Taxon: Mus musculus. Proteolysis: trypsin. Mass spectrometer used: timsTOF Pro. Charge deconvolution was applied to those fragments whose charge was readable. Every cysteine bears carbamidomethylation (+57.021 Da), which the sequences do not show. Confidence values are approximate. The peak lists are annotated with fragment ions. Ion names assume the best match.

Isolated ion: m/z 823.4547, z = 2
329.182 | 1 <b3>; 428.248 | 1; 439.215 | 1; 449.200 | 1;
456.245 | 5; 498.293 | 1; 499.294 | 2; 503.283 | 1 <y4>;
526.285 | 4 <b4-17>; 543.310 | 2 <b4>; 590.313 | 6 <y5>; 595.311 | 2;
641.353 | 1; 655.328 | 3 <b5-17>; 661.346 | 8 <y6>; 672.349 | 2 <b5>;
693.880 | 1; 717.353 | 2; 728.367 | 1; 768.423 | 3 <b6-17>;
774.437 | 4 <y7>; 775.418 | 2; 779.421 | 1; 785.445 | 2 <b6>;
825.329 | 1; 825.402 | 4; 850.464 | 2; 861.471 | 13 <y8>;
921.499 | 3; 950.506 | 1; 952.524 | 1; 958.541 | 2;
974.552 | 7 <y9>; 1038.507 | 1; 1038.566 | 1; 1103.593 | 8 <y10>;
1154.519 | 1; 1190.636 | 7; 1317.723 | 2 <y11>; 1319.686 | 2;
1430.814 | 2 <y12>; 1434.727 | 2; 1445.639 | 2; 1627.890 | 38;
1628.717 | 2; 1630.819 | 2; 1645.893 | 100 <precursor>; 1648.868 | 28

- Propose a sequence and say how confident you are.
  QSLK(hib)ELSLASNELK
Assignment confidence: fairly high